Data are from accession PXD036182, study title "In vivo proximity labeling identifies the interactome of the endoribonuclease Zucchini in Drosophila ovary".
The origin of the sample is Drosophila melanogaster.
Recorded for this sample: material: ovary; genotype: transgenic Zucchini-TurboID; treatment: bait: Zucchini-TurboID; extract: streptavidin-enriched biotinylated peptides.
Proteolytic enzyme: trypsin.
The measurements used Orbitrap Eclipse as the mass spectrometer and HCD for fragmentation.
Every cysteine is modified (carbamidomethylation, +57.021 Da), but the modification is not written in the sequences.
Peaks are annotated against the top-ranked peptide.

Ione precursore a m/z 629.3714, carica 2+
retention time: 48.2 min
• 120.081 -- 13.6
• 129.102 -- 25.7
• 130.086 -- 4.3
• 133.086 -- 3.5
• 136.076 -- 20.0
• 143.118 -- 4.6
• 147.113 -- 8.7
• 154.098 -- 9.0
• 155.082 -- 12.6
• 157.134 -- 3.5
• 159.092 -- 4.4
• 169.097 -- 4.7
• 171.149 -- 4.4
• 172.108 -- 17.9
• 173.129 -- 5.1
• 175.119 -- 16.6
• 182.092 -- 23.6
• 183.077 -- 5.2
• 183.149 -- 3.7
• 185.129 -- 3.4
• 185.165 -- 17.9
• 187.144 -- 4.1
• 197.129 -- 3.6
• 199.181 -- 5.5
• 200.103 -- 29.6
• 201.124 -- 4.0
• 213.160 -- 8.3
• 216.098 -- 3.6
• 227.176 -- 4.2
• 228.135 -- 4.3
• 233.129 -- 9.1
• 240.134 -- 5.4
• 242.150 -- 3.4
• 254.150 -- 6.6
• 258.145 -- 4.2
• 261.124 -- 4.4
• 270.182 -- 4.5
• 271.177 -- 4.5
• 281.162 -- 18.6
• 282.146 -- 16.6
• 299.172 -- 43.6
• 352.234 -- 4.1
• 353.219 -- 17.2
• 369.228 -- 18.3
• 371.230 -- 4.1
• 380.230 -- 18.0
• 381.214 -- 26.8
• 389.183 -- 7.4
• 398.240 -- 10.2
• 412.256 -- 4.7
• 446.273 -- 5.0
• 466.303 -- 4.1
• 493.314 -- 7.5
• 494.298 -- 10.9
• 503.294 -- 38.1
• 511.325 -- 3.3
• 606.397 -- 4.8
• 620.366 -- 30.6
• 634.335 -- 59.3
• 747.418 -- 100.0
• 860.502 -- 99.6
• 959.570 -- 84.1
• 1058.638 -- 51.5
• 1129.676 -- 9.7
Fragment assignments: {"157.134": "int(LA-CO)", "172.108": "a2", "173.129": "int(SL-CO)", "175.119": "y1", "182.092": "b2-H2O", "183.077": "b2-NH3", "185.129": "int(LA)", "185.165": "int(VI-CO)", "199.181": "int(IL-CO)", "200.103": "b2", "201.124": "int(SL)", "213.160": "int(VI)", "227.176": "int(IL)", "240.134": "int(GSL-H2O)", "258.145": "int(GSL)", "270.182": "int(AVV)", "271.177": "a3", "281.162": "b3-H2O", "282.146": "b3-NH3", "299.172": "b3", "380.230": "b4-H2O", "381.214": "b4-NH3", "389.183": "int(LMGS)", "398.240": "b4", "446.273": "y4", "493.314": "b5-H2O", "494.298": "b5-NH3", "503.294": "y5", "511.325": "b5", "606.397": "b6-H2O", "620.366": "precursor-H2O++", "634.335": "y6", "747.418": "y7", "860.502": "y8", "959.570": "y9", "1058.638": "y10", "1129.676": "y11"}
Assignment: QAVVILMGSLAR
Probability correct: 99%
Theoretical neutral mass: 1256.7275 Da
Bonds covered: 9 of 11
From protein: Lethal (3) 80Fj, isoform A (l(3)80Fj, Q7PLL6)
Residues: 1275-1286
Neutral mass: 1256.728 Da
Residues the ladder does not order: S9-A11